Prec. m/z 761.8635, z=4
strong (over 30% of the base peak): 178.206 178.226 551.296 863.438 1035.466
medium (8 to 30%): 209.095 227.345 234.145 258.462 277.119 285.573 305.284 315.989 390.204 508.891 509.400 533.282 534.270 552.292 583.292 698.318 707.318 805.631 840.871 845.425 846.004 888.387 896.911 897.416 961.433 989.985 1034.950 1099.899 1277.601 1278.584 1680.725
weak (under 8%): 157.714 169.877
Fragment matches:
y(2) +SK: 234.145
y(5) +FAM: 583.292
y(6) +D: 698.318
y(10): 1277.601
y(15)++: 896.911
y(16)++ +E: 961.433
y(17)++ +F: 1034.950
b(5): 551.296
b(8) +PSQ: 863.438
y(15)-NH3++: 888.387
b(5)-H2O: 533.282
b(5)-NH3: 534.270
b(8)-H2O: 845.425
int. IFE: 390.204
y(15)++ M+1: 897.416
Top hit: QHSVVPSQIFELEDGTSSYK[GG]DFAMSK
ID confidence: high
Modified residues: a diglycine remnant of ubiquitin on K20; Formula: C133H202N34O46S; Intensity explained: 39%; Bonds covered: 9 of 25; Source protein: Heterogeneous nuclear ribonucleoprotein L-like (HNRNPLL, Q8WVV9); Residues: 409-434; Protein's organism: Homo sapiens; Observed mass: 3043.425 Da

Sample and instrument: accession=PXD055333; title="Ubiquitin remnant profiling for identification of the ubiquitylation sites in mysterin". The biological material was derived from Homo sapiens. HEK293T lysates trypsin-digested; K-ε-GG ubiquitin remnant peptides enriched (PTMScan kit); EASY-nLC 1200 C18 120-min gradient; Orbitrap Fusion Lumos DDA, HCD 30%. The enzyme used for digestion was trypsin. Acquired on Orbitrap Fusion Lumos with HCD.